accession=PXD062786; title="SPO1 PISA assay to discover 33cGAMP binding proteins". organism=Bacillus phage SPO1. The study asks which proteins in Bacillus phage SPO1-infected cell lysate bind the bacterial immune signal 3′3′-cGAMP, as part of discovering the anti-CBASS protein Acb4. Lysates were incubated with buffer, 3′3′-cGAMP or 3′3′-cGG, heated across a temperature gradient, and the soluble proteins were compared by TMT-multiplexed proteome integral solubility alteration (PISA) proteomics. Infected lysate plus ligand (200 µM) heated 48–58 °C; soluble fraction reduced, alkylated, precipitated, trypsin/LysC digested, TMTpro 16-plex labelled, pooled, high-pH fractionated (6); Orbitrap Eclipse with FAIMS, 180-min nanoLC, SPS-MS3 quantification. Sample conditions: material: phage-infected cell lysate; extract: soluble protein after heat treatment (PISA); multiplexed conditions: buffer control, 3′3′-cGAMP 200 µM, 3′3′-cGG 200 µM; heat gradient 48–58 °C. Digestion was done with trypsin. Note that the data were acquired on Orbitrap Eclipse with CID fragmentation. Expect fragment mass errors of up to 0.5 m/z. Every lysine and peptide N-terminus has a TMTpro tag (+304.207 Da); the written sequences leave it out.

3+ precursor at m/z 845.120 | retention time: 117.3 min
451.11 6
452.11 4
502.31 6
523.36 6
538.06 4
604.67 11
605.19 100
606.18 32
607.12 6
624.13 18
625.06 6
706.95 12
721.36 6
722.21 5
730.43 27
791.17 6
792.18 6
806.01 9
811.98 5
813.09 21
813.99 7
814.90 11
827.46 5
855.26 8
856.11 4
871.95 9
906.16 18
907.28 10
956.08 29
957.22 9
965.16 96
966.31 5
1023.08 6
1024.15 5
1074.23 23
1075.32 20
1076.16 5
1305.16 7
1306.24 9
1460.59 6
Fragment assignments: y1 +K 451.11, y3 +PG 605.19, y5 +GE 791.17, y11^2 730.43, b2 +FA 523.36, b3 +T 624.13, b5 +PA 792.18, b6 +N 906.16, b8 +PA 1074.23, b11^2 +PQL 706.95, b13^2 +SE 814.90, b14^2 +N 871.95, b16^2 +GE 965.16, b13-H2O^2 or y13-NH3^2 806.01, y3+i 606.18, b3+i 625.06, b6+i 907.28
Best candidate: FATPANPAPQLSENGEPGK
Confidence in the match: 0.99
Next best: nothing close
Elemental formula: C100[13C]14H179N25[15N]4O35
Calculated mass: 2532.3469 Da
Explained intensity: 67%
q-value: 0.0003
Neutral mass: 2532.338 Da